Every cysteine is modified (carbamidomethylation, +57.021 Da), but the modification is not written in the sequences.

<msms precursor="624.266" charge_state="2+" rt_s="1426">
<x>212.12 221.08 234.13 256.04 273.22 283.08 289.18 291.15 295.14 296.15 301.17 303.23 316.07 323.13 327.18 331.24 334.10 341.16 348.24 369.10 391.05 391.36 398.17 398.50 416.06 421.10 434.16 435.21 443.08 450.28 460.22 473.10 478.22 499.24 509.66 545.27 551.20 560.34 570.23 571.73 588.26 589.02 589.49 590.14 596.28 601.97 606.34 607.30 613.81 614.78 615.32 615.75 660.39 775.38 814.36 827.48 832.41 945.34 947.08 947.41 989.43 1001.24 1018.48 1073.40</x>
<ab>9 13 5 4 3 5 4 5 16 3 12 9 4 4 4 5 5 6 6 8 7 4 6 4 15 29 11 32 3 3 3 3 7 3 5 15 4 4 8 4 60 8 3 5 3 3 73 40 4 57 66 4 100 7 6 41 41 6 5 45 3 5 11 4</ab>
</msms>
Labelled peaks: y5 660.39, prec-H2O(2+) 615.32, b7 588.26, y8 947.41, y7 832.41, y4-H2O or y10(2+) 545.27, b4 301.17, y3 434.16, y9 1018.48, b3-H2O 212.12, y2 303.23, b7-H2O 570.23, y6 775.38, b5-H2O 398.17, b10 945.34, b4-H2O 283.08, b11 1073.40, a4 273.22
Call: ASAADGDPEMQR
Confidence in the match: 99%
PTMs: none
Chemical formula: C48H78N16O21S
Explained intensity: 46%
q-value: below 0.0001
Taxon: Prymnesium parvum
Order taken from the database: A1-A3, P8-E9

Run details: The material is from Prymnesium parvum. The sample: strain: 12B1; material: lyophilized cell pellet; extract: tryptic peptides (urea/SDS lysate). Proteolysis: trypsin. Measured on Orbitrap Fusion (CID). Fragment m/z values are accurate only to about 0.5.